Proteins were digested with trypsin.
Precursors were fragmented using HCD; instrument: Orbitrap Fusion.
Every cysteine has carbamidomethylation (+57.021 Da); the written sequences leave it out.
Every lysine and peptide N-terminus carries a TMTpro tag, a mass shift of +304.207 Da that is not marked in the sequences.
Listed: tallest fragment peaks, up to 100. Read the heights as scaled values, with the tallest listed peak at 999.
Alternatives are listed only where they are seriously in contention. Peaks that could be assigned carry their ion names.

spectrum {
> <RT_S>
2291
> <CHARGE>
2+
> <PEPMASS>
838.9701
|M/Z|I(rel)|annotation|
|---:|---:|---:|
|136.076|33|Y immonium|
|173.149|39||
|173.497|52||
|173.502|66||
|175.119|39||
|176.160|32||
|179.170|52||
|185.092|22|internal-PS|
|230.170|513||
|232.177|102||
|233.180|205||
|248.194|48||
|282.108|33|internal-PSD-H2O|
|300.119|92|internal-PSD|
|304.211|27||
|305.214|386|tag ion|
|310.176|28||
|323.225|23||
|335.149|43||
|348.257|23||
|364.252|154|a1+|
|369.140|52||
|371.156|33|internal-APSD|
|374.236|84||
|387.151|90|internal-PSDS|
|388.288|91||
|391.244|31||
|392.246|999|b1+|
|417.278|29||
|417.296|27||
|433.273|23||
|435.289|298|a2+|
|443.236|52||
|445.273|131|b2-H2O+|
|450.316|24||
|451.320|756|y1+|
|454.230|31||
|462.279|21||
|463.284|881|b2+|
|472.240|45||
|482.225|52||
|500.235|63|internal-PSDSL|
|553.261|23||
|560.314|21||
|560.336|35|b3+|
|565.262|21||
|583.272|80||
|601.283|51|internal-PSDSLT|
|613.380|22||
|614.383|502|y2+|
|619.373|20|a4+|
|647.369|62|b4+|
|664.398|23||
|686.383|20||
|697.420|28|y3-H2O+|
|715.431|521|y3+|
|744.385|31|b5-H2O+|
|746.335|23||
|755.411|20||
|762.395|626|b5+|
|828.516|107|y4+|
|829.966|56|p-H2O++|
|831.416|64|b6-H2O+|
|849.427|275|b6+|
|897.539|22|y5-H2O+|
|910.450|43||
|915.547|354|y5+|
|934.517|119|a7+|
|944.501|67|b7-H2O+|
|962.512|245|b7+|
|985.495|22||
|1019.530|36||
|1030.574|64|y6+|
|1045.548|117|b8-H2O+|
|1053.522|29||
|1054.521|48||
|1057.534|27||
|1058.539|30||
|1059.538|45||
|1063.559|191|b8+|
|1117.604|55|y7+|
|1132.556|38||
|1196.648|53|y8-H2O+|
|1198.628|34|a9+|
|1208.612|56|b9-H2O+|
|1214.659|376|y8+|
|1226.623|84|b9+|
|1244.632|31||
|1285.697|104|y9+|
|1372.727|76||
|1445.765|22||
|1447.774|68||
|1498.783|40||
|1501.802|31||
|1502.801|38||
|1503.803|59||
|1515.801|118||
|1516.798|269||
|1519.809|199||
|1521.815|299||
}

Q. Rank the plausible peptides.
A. SAPSDSLTYK - high, 99%

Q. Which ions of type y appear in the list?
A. y1, y2, y3, y4, y5, y6, y7, y8 and y9.